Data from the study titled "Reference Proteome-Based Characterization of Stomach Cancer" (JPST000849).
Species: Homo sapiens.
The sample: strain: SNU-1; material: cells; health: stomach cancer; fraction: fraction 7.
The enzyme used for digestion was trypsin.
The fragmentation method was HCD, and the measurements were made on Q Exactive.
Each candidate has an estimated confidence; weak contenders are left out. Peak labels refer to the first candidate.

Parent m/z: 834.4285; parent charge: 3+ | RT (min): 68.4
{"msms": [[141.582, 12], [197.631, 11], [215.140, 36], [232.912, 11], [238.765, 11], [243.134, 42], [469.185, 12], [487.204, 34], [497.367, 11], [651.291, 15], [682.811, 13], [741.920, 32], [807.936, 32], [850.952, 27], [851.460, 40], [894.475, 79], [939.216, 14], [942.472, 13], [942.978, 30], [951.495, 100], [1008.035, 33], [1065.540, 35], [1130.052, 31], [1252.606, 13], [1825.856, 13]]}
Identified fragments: y14²⁺ (741.920), y16²⁺ +SM (850.952), y17²⁺ +S (894.475), y18²⁺ +N (951.495), y19²⁺ +I (1008.035), y20²⁺ +D (1065.540), b2 +LE (243.134), b4 +ED (487.204), y18-NH3²⁺ (942.978), b4-H2O (469.185), a2 (215.140), y16²⁺ 13C (851.460)
Match: LEEDINSSMTNSTAASR[Label:13C(6)]PPVTLR[Label:13C(6)]
Posterior probability: 0.90
Alternative assignments: none in contention
Calculated monoisotopic mass: 2500.2630 Da
Precursor mass error: +0.3 ppm
Matched intensity: 71%
Bond coverage: 7 of 22
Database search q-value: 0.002
Neutral mass: 2500.264 Da